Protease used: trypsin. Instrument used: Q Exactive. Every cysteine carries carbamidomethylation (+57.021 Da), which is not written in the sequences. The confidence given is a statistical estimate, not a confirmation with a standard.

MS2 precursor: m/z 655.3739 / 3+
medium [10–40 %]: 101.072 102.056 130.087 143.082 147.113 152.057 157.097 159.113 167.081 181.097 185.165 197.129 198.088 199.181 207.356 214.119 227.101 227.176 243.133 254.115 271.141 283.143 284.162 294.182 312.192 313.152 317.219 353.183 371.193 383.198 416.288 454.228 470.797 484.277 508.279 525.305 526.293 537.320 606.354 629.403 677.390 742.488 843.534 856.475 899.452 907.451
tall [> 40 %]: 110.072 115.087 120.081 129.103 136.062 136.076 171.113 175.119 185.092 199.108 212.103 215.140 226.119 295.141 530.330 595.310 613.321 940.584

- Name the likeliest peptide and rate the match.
  - SPSVLEPQSVPTLVNVGLK | 0.99

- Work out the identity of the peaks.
  147.113 = y1; 317.219 = y3; 159.113 = y3++; 416.288 = y4; 530.330 = y5; 629.403 = y6; 742.488 = y7; 843.534 = y8; 940.584 = y9; 470.797 = y9++; 185.092 = b2; 371.193 = b4; 484.277 = b5; 613.321 = b6; 129.103 = y1-H2O; 130.087 = y1-NH3; 167.081 = b2-H2O; 254.115 = b3-H2O; 353.183 = b4-H2O; 595.310 = b6-H2O; 907.451 = b9-H2O; 157.097 = a2; 271.141 = NVG internal; 284.162 = PSV internal; 294.182 = PTL-H2O internal; 295.141 = PQS-H2O internal; 312.192 = PTL internal; 313.152 = PQS internal; 525.305 = PTLVN internal; 101.072 = Q immonium; 102.056 = E immonium

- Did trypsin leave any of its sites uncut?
  No missed sites.

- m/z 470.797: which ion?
  Peak at m/z 470.797, assigned y9++: the last 9 residues (PTLVNVGLK), charge 2+.